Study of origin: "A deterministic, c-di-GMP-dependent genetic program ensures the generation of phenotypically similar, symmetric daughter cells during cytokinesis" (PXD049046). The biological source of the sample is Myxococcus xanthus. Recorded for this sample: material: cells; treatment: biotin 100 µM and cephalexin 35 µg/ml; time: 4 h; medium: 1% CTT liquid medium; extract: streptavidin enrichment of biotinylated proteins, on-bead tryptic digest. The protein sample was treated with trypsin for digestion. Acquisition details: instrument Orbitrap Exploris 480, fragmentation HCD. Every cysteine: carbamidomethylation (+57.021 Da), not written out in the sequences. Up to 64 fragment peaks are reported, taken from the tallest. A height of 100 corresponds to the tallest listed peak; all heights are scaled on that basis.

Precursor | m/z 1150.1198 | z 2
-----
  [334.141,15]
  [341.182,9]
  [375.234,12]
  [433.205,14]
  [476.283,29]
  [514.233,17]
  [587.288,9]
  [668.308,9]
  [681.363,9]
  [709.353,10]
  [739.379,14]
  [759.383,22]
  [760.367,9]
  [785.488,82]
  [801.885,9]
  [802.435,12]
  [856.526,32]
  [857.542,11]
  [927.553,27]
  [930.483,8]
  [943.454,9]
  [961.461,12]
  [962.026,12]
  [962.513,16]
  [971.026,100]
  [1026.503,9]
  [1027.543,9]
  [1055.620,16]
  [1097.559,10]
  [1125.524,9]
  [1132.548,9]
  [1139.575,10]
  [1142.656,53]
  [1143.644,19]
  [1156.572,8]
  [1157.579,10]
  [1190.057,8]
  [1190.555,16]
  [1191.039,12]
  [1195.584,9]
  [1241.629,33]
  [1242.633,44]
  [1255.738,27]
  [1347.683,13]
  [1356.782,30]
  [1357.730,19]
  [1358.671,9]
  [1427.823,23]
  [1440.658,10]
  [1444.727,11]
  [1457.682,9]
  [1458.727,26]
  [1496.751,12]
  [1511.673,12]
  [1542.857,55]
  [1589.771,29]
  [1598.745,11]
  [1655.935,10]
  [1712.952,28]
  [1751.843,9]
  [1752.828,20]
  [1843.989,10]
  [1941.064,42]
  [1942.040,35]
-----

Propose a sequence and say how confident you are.
* TGSLPMGLDATLSQAAPLVTSLR, probability 99%

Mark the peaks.
375.234 = y3+ +SLR | 476.283 = y4+ +T | 785.488 = y7+ +PLV | 856.526 = y8+ +A | 1055.620 = y10+ +QA | 1142.656 = y11+ +S | 1255.738 = y12+ +L | 1356.782 = y13+ +T | 1427.823 = y14+ +A | 1542.857 = y15+ +D | 1655.935 = y16+ +L | 1712.952 = y17+ +G | 1843.989 = y18+ +M | 1941.064 = y19+ +P | 971.026 = y19++ | 587.288 = b6+ | 943.454 = b10+ | 1157.579 = b12+ +TL | 962.026 = y19-H2O++ | 962.513 = y19-NH3++ | 341.182 = b4-H2O+ | 739.379 = b8-H2O+ | 1139.575 = b12-H2O+ | 1496.751 = b16-H2O+ | 514.233 = internal-PMGLD
Probably co-isolated: GFEVLYMTDPVDEWAAQGLR, charge 2, m/z 1149.05; its peaks: 334.141 = b3+ | 433.205 = b4+ | 709.353 = b6+ | 930.483 = y8+ | 1241.629 = y11+